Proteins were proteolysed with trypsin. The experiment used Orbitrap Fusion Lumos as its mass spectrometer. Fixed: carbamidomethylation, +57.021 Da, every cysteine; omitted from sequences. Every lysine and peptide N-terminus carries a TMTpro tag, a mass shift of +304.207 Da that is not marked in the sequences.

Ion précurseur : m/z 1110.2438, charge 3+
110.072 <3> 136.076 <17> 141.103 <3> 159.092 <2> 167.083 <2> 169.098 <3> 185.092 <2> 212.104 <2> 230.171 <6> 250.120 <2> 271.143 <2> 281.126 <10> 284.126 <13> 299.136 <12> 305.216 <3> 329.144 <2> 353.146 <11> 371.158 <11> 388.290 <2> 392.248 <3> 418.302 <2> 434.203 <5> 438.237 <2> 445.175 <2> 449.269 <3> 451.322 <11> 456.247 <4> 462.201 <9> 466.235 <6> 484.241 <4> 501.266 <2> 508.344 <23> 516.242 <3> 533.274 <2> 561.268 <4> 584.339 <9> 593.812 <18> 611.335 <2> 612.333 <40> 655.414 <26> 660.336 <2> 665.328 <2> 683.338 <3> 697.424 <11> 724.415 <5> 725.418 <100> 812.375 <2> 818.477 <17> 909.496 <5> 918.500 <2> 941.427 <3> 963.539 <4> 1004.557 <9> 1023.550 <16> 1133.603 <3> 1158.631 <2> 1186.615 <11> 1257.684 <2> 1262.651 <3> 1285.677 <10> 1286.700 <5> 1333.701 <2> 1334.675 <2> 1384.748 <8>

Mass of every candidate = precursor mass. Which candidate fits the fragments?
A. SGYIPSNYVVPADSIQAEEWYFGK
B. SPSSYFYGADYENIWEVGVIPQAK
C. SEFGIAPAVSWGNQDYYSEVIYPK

A, namely SGYIPSNYVVPADSIQAEEWYFGK.

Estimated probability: 0.99
Ion assignments: 451.322 = y1, 508.344 = y2, 655.414 = y3, 818.477 = y4, 1004.557 = y5, 1133.603 = y6, 1262.651 = y7, 392.248 = b1, 449.269 = b2, 612.333 = b3, 725.418 = b4, 909.496 = b6, 1023.550 = b7, 1186.615 = b8, 1285.677 = b9, 1384.748 = b10, 584.339 = a3, 697.424 = a4, 1257.684 = a9, 141.103 = internal-PA-CO, 167.083 = internal-PS-H2O, 169.098 = internal-PA, 185.092 = internal-PS, 281.126 = internal-PSN-H2O, 284.126 = internal-PAD, 299.136 = internal-PSN, 329.144 = internal-QAE, 371.158 = internal-PADS, 445.175 = internal-EEW, 462.201 = internal-PSNY, 484.241 = internal-PADSI, 561.268 = internal-PSNYV, 660.336 = internal-PSNYVV, 136.076 = imm(Y), 159.092 = imm(W), 305.216 = tag ion